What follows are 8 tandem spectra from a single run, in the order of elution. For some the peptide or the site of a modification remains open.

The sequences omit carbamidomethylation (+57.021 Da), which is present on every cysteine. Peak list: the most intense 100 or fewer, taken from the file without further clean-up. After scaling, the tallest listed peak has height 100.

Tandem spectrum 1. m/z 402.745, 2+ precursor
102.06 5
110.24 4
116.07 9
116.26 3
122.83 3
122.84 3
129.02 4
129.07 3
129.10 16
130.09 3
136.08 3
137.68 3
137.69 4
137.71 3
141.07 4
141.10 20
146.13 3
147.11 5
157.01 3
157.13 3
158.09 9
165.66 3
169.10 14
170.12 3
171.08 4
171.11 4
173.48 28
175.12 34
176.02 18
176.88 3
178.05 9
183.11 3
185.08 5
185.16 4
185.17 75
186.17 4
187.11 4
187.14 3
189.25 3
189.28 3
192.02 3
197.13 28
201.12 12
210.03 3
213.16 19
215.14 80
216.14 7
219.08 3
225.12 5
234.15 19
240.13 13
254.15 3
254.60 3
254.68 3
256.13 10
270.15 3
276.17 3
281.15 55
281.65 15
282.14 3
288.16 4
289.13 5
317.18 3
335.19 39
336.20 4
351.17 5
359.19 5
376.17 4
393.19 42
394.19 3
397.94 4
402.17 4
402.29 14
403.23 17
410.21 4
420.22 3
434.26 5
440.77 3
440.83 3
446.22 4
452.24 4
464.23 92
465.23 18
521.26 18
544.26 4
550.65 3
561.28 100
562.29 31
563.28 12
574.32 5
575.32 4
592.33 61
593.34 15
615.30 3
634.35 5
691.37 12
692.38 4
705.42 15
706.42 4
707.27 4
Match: VLASVTSK (0.99)
Modifications: none; Intensity explained: 25%; Precursor neutral mass: 803.475 Da
Ion assignments: y1-H2O 129.10, y1-NH3 130.09, y1 147.11, a2 185.17, a2 13C 186.17, b2 213.16, y2 234.15, y6-NH3 2+ 288.16, y3-H2O 317.18, y3 335.19, y3 13C 336.20, internal-ASVT 359.19, y4 434.26, y6-H2O 574.32, y6 592.33, y6 13C 593.34, y7 705.42, y7 13C 706.42

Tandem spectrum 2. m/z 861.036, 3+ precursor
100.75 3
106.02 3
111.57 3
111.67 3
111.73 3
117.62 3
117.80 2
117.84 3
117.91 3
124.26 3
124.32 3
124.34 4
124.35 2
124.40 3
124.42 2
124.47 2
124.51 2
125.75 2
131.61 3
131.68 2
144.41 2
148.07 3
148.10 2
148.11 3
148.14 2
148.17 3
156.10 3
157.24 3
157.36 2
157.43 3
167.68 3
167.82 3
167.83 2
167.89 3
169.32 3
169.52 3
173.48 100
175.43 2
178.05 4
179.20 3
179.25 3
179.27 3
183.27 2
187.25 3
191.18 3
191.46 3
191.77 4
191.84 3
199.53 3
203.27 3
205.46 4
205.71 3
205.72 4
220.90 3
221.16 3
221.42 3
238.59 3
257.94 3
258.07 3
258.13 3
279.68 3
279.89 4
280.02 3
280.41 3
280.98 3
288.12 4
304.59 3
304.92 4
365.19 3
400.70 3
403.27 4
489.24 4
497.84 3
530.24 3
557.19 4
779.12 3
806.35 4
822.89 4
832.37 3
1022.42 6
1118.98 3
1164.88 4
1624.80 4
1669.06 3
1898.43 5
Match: SEAAVAESDAGAAATEQSEAMDGEQR (0.60)
Precursor neutral mass: 2580.086 Da
Ion assignments: b3 288.12, y4 489.24, y7 806.35, y9 1022.42

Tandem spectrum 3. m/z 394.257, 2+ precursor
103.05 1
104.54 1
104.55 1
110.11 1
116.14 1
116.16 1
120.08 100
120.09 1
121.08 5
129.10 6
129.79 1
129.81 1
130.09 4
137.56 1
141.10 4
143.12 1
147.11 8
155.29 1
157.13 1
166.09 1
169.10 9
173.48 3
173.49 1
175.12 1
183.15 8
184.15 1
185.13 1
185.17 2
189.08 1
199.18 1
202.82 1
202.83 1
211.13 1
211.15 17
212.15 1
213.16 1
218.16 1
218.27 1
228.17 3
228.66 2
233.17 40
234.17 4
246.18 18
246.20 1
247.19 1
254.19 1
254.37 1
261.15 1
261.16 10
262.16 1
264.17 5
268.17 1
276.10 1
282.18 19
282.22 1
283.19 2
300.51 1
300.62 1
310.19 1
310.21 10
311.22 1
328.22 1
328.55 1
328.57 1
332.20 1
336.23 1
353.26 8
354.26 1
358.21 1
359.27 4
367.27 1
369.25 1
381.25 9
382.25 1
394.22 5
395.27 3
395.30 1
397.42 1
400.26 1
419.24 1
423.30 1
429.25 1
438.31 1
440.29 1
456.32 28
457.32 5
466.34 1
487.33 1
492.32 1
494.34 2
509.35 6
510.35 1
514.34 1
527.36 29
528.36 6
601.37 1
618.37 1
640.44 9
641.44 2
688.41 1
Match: FLAPLVK (0.99)
Modifications: none; Intensity explained: 87%; Precursor neutral mass: 786.499 Da
Ion assignments: imm F 120.08, imm F 13C 121.08, y1-H2O 129.10, y1-NH3 130.09, internal-AP-CO 141.10, y1 147.11, internal-LA-CO 157.13, internal-AP 169.10, internal-PL-CO 183.15, internal-PL-CO 13C 184.15, internal-LA 185.13, internal-LV-CO 185.17, internal-PL 211.15, internal-PL 13C 212.15, internal-LV 213.16, y2-H2O 228.17, y4 2+ 228.66, a2 233.17, a2 13C 234.17, y2 246.18, y2 13C 247.19, b2 261.16, b2 13C 262.16, internal-LAP 282.18, internal-LAP 13C 283.19, internal-PLV 310.21, internal-PLV 13C 311.22, b3 332.20, y3 359.27, internal-APLV 381.25, internal-APLV 13C 382.25, internal-LAPL 395.27, b4 429.25, y4-H2O 438.31, y4 456.32, y4 13C 457.32, y5 527.36, y5 13C 528.36, y6 640.44, y6 13C 641.44

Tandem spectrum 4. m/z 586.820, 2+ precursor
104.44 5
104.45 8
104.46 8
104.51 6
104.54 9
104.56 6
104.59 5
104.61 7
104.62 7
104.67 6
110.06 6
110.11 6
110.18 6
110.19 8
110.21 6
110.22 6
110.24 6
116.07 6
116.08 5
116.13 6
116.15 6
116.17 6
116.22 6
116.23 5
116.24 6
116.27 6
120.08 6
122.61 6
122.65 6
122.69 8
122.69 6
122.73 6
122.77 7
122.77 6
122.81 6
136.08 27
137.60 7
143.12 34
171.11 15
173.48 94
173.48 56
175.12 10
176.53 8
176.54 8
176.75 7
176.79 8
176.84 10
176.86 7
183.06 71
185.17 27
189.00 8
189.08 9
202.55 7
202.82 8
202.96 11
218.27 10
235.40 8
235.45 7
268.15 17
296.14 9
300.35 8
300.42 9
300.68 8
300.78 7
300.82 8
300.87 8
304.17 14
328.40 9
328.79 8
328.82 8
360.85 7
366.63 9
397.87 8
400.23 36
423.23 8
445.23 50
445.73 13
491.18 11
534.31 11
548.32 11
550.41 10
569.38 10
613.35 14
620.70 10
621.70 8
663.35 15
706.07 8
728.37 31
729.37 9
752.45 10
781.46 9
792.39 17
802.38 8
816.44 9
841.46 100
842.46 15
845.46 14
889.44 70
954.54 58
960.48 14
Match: IGLPEDIPYR (0.99)
Modifications: none; Intensity explained: 19%; Precursor neutral mass: 1171.625 Da
Ion assignments: imm Y 136.08, a2 143.12, b2 171.11, y1 175.12, y7 2+ 445.23, y7 2+ 13C 445.73, y4 548.32, y5 663.35, y6 792.39, y7 889.44

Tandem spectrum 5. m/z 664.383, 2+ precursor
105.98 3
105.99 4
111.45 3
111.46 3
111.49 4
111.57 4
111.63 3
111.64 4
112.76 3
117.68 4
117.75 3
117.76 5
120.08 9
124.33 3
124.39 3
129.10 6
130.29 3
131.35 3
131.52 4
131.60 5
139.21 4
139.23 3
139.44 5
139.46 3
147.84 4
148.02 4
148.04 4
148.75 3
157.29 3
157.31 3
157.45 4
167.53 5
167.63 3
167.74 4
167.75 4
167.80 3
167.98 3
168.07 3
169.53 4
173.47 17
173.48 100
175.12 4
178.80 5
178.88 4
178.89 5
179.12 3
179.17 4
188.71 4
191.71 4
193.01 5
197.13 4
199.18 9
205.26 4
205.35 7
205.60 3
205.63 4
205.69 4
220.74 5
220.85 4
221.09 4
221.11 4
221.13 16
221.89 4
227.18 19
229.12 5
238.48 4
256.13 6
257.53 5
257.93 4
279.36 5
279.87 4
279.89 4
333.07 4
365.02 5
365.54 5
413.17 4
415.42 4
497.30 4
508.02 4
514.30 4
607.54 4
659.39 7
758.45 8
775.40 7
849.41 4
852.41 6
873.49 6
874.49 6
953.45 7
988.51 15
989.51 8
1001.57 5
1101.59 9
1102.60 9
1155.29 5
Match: LLLDDVTIAGAAR (0.90)
Modifications: none; Intensity explained: 17%; Precursor neutral mass: 1326.751 Da
Ion assignments: y1 175.12, a2 199.18, b2 227.18, y7 659.39, y8 758.45, y9 873.49, y9 13C 874.49, y10 988.51, y10 13C 989.51, y11 1101.59, y11 13C 1102.60

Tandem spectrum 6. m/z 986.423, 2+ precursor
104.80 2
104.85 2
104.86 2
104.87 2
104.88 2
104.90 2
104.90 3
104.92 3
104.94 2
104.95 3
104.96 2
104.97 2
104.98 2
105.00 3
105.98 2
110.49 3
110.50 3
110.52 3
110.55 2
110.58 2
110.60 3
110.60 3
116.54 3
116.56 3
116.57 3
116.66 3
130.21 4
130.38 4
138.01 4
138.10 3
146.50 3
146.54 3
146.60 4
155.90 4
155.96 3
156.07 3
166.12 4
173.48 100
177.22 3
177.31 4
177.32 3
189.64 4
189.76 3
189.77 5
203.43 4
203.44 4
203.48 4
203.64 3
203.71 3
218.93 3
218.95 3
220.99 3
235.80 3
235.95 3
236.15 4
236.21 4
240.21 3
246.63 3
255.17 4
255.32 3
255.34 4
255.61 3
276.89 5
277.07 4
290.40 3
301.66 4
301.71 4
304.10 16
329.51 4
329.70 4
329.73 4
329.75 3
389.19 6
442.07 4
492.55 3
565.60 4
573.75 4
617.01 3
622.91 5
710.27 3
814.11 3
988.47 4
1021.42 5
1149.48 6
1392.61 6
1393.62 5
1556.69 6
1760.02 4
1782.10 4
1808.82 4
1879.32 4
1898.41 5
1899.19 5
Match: MDGIYGSVQADSEEWER (0.90)
Modifications: none; Intensity explained: 9%; Precursor neutral mass: 1970.831 Da
Ion assignments: b3 304.10, y8 1021.42, y9 1149.48, y12 1392.61, y12 13C 1393.62

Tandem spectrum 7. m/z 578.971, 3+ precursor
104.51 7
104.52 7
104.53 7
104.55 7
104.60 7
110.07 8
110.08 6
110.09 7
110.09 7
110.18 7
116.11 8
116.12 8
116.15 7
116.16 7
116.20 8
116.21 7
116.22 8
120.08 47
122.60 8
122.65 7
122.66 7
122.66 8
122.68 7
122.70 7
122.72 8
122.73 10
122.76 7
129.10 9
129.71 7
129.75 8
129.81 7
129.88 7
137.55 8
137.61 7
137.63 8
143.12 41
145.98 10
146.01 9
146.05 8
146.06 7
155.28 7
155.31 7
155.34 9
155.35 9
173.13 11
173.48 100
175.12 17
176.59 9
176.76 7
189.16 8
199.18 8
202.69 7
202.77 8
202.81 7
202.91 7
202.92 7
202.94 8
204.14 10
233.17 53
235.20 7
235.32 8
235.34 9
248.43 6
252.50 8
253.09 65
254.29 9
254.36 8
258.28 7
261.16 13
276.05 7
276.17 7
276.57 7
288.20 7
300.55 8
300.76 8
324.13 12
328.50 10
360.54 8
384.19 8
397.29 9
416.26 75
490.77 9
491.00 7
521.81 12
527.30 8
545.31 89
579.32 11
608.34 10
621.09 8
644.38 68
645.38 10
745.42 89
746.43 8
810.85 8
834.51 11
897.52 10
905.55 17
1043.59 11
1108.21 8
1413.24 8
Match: LFEGSASGAGLTVEGALR (0.90)
Modifications: none; Intensity explained: 36%; Precursor neutral mass: 1733.891 Da
Ion assignments: imm F 120.08, y1 175.12, a2 233.17, b2 261.16, y2 288.20, y4 416.26, y5-H2O 527.30, y5 545.31, y6 644.38, y6 13C 645.38, y7 745.42, y7 13C 746.43, y9-H2O 897.52, y11 1043.59

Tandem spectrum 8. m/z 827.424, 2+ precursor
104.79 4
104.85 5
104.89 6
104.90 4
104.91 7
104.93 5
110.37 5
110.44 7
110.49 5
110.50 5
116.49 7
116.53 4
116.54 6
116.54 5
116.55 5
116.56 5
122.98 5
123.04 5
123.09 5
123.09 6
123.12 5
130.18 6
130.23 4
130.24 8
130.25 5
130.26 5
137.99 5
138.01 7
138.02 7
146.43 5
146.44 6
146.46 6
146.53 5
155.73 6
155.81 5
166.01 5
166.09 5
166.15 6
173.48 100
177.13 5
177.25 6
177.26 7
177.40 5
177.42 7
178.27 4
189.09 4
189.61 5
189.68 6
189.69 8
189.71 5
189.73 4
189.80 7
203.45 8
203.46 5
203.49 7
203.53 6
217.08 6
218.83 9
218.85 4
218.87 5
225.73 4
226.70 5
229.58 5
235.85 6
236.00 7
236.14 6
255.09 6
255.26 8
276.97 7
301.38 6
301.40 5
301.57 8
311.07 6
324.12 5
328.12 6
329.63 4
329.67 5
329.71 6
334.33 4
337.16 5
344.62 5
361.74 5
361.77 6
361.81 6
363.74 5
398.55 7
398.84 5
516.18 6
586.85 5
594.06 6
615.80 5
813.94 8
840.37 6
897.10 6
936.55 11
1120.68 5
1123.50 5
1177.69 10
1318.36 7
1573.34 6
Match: ESEMGALVTDFTLIK (0.90)
Modifications: none; Intensity explained: 7%; Precursor neutral mass: 1652.833 Da
Ion assignments: a2 189.09, b2 217.08, b3-H2O 328.12, b5-H2O 516.18, y8 936.55, y10 1120.68, y11 1177.69

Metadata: The sample was obtained from Nitratidesulfovibrio vulgaris str. Hildenborough. Cell pellets freeze-thaw lysed, deoxycholate, DTT/IAA, in-solution trypsin digestion, BSA spike, C18 ziptip desalting; nanoLC C18 120-min gradient, Orbitrap Fusion positive mode, CID MS2 in ion trap, label-free. Sample conditions: strain: Hildenborough DSM 644; material: whole cell pellet; treatment: no sulfamethoxazole; dose: 0 µM; medium: hydrogen, acetate, sulfate; time: day 31, late stationary phase; extract: tryptic digest of crude extract. The proteins had been digested by trypsin. Spectra from Orbitrap Fusion, fragmentation method HCD.